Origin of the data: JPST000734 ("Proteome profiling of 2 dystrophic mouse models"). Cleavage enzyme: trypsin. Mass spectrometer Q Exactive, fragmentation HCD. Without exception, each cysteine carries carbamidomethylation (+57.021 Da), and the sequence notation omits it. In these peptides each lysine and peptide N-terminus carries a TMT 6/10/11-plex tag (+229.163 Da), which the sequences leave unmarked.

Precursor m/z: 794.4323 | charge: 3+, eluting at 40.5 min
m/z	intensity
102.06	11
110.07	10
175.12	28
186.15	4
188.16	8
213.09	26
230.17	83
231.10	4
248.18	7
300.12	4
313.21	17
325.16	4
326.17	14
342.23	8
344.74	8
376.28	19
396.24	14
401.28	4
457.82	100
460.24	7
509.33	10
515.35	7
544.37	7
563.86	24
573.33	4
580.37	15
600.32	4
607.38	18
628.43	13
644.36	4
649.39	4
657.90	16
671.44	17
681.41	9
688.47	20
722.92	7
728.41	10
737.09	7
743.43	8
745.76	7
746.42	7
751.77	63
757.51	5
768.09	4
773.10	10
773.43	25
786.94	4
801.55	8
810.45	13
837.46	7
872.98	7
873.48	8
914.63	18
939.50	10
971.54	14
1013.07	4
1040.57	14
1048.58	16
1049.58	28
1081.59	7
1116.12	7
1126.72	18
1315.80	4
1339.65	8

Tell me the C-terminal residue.
R = arginine.

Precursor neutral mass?
2380.275 Da, the result of (m/z minus 1.00728) times 3.

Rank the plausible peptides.
M(+15.99)M(+15.99)LATEETSPDLIGVKR
Chance of being right: 0.99

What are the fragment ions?
102.06: immonium E; 175.12: y1+; 230.17: tag ion; 300.12: internal SPD; 326.17: internal PDL; 344.74: y4++; 401.28: y5++; 457.82: y6++; 460.24: b2-CH4SO+; 515.35: y2-NH3+; 563.86: y8++; 573.33: b3-CH4SO+; 607.38: y9++; 644.36: b4-CH4SO+; 649.39: y10-NH3++; 657.90: y10++; 671.44: y4-NH3+; 688.47: y4+; 773.10: parent-CH4SO+++; 773.43: parent-CH4SO+++ iso1; 786.94: y12++; 801.55: y5+; 837.46: y13++; 872.98: y14++; 873.48: y14++ iso1; 914.63: y6+; 1126.72: y8+

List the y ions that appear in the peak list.
y1, y4, y5, y6, y8, y9, y10, y12, y13 and y14.